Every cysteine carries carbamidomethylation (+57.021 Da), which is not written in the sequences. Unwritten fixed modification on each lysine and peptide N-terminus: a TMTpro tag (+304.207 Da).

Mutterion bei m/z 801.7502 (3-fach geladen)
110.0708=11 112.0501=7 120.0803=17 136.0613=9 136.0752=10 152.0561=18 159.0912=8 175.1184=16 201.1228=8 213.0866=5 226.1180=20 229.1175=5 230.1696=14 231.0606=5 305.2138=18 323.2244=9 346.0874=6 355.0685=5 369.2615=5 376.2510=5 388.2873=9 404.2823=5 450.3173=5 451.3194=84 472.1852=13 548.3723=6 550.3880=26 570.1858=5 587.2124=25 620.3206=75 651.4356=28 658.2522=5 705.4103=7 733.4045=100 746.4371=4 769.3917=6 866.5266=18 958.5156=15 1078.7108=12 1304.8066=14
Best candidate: AEDIPQMDDAFSQTVK
ID confidence: secure, 99%
Mods: only the fixed ones
Elemental formula: C92[13C]14H169N21[15N]4O35S
Precursor mass error: +0.1 ppm
Backbone bonds with an ion: 8 of 15
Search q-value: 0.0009
From protein: Myoferlin (Myof, Q69ZN7)
Residues: 367-382
Protein's organism: Mus musculus
Explained peaks: 451.3194 = y1, 550.3880 = y2, 651.4356 = y3, 866.5266 = y5, 376.2510 = b1, 620.3206 = b3, 733.4045 = b4, 958.5156 = b6, 705.4103 = a4, 201.1228 = TV internal, 226.1180 = PQ internal, 229.1175 = DI internal, 231.0606 = DD internal, 472.1852 = PQMD internal, 587.2124 = PQMDD internal, 658.2522 = PQMDDA internal, 120.0803 = imm(F), 305.2138 = cleaved tag

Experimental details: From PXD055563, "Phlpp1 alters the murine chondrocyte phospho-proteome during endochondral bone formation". The sample comes from Mus musculus. Sample conditions: material: chondrocytes; extract: phosphopeptide enriched (Fe-NTA); fraction: 07. The digestion used trypsin. Instrument of acquisition: Orbitrap Fusion Lumos.